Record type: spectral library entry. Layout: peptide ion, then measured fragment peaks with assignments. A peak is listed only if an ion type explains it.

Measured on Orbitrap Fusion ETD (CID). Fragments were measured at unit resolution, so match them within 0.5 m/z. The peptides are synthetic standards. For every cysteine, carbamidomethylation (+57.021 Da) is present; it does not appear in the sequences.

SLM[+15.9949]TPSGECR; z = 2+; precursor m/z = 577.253
173.08 1 a2
335.11 5 y2
348.11 5 b3
431.09 7 b4-H2O
432.09 1 b4-H2O+i
449.13 18 b4
450.19 2 b4+i
464.10 1 y3
468.28 32 y8-H2O^2
477.22 44 y8^2
521.18 3 y4
528.22 1 b5-H2O
568.35 100 p-H2O^2
705.21 58 y6
706.23 12 y6+i
801.30 2 b8-H2O
806.24 36 y7
807.27 7 y7+i
819.25 2 b8
953.27 9 y8
954.29 2 y8+i
979.32 1 b9
Match confidence: 99%

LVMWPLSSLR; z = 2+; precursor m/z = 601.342
185.14 7 a2
213.05 11 b2
288.14 3 y2
344.13 10 b3
375.13 6 y3
462.23 4 y4
495.20 44 y8^2
502.14 21 a4
530.22 34 b4
531.10 6 b4+i
575.18 4 y5
592.01 40 p-H2O^2
672.34 100 y6
673.36 17 y6+i
740.28 3 b6
827.36 3 b7
858.38 35 y7
859.42 9 y7+i
914.48 4 b8
989.44 42 y8
990.41 12 y8+i
1027.41 2 b9
Match confidence: 99%

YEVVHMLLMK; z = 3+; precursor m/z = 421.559
136.06 13 imm. Y
265.02 34 a2
293.03 30 b2
314.71 8 b5^2
386.86 32 y6^2
391.21 5 y3
392.15 4 b3
436.18 13 y7^2
485.77 100 y8^2
504.26 5 y4
541.20 24 y9-H2O^2
550.47 66 y9^2
628.28 3 b5
635.26 9 y5
636.25 3 y5+i
772.35 6 y6
773.33 2 y6+i
985.40 3 b8
986.37 2 b8+i
Match confidence: 99%